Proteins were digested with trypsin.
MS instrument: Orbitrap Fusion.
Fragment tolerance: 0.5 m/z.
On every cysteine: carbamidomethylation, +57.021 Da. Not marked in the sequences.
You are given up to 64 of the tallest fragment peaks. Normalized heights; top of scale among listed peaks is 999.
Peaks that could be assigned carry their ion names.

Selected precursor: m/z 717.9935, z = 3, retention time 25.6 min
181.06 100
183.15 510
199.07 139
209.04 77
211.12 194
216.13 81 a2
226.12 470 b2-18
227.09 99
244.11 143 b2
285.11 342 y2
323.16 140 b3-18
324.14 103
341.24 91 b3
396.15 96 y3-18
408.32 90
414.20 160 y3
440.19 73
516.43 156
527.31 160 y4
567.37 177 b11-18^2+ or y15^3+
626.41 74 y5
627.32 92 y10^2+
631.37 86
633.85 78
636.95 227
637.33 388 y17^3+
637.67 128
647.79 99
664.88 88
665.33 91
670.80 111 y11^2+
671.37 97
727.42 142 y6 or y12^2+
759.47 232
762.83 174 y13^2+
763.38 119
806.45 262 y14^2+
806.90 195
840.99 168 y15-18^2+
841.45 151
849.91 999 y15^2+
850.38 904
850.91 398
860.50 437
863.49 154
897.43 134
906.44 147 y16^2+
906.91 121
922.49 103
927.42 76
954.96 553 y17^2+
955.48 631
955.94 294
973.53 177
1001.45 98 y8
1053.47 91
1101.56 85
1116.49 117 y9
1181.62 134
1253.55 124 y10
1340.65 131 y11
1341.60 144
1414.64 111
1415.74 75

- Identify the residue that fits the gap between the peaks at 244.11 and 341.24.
  Between the peaks lies a gap of 97.13, matching proline (P), for which the residue mass is 97.05.

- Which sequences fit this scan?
  ENPISSAISHDNCTVIEHE (0.99)